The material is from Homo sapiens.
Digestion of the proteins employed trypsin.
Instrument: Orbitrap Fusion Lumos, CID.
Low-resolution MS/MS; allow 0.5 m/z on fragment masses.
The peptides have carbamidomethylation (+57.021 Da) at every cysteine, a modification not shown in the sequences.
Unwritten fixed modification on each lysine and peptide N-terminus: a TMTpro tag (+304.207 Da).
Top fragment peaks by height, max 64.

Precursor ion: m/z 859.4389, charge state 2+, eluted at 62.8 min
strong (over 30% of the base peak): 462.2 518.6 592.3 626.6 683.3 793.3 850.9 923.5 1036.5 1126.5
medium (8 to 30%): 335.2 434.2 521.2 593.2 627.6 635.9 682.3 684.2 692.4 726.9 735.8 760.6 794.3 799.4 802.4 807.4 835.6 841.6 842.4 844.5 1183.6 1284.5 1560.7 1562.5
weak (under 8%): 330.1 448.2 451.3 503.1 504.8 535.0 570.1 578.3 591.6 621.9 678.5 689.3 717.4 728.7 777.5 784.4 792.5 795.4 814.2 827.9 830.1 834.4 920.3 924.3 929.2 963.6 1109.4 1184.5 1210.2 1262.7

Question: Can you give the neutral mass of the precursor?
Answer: From (m/z − 1.00728) × 2 we get 1716.863 Da.

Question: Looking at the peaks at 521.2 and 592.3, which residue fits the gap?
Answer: The difference is 71.1, which corresponds to alanine (A), residue mass 71.0.

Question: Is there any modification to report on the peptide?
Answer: No, there is none to report.

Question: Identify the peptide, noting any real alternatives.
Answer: SEAPPHIFSISDN (prob. 98%)

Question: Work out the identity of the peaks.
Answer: 592.3 -> b3 | 793.3 -> b12++ | 850.9 -> precursor-H2O++ | 518.6 -> b7++ | 462.2 -> b6++ | 1036.5 -> b7 | 1126.5 -> y10 | 923.5 -> b6 | 1183.6 -> b8 | 521.2 -> b2 | 735.8 -> b11++ | 692.4 -> b10++ | 635.9 -> b9++ | 682.3 -> y6 | 593.2 -> b3 iso1 | 335.2 -> y3 | 777.5 -> y7-H2O | 924.3 -> b6 iso1 | 448.2 -> y4 | 1184.5 -> b8 iso1 | 689.3 -> b4